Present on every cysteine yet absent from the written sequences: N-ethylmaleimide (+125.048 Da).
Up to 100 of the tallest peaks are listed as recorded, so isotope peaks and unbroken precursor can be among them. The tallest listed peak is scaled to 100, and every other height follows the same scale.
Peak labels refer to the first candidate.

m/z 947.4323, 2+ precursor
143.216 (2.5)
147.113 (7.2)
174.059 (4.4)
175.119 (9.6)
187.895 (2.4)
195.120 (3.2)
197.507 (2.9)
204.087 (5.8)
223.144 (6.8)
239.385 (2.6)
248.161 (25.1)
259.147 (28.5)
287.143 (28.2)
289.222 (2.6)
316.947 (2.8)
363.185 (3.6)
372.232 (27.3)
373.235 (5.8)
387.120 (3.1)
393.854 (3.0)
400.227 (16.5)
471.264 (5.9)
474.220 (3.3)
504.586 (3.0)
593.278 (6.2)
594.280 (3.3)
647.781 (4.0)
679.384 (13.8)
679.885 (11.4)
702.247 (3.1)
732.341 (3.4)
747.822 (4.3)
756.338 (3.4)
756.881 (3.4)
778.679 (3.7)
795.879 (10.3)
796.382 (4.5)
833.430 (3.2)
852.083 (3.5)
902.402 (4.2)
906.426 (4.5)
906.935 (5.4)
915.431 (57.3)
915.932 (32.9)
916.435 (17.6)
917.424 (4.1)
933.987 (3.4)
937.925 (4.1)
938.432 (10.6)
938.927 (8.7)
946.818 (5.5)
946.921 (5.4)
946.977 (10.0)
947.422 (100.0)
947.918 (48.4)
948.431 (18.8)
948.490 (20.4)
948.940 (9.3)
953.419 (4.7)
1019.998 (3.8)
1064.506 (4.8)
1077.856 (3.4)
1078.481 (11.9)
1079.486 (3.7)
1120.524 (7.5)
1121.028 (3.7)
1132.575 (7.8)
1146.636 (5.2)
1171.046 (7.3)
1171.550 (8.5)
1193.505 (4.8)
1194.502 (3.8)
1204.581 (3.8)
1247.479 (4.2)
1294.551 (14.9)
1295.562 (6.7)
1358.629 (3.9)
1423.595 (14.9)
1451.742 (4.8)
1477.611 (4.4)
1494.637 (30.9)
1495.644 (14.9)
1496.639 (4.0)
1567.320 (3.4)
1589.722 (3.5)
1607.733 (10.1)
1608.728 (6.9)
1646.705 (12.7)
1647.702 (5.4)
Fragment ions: 147.113 = y1, 248.161 = y2, 363.185 = y3, 593.278 = y5, 756.338 = y6, 1078.481 = y9, 1193.505 = y10, 1294.551 = y11, 647.781 = y11++, 1423.595 = y12, 1494.637 = y13, 747.822 = y13++, 1607.733 = y14, 174.059 = b1, 287.143 = b2, 400.227 = b3, 471.264 = b4, 1646.705 = b14, 474.220 = y4-H2O, 1477.611 = y13-NH3, 1589.722 = y14-H2O, 223.144 = b2-CH4SO, 259.147 = a2, 372.232 = a3, 915.431 = prec-CH4SO++, 938.432 = prec-H2O++, 373.235 = a3 iso1, 594.280 = y5 iso1, 915.932 = prec-CH4SO++ iso1, 916.435 = prec-CH4SO++ iso2, 938.927 = prec-H2O++ iso1, 1079.486 = y9 iso1, 1194.502 = y10 iso1, 1295.562 = y11 iso1, 1495.644 = y13 iso1, 1496.639 = y13 iso2, 1608.728 = y14 iso1, 1647.702 = b14 iso1
Best match: (+26.02)-M(+15.99)LIAETDHNAYTEDTK
Chance of being right: 90%
Modifications: an acetaldehyde adduct on the N-terminus and oxidation on M1; Explained intensity: 52%; Bonds covered: 12 of 15; Protein match: Splicing factor 3B subunit 3 (Sf3b3, Q9W0M7); Neutral mass: 1892.850 Da

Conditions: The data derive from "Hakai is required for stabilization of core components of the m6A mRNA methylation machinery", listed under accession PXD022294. The sample was taken from Drosophila melanogaster. The sample: strain: S2R+; material: cells; genotype: control knockdown (lacZ dsRNA). Proteolytic enzyme: trypsin. Data were collected with HCD fragmentation on Q Exactive Plus.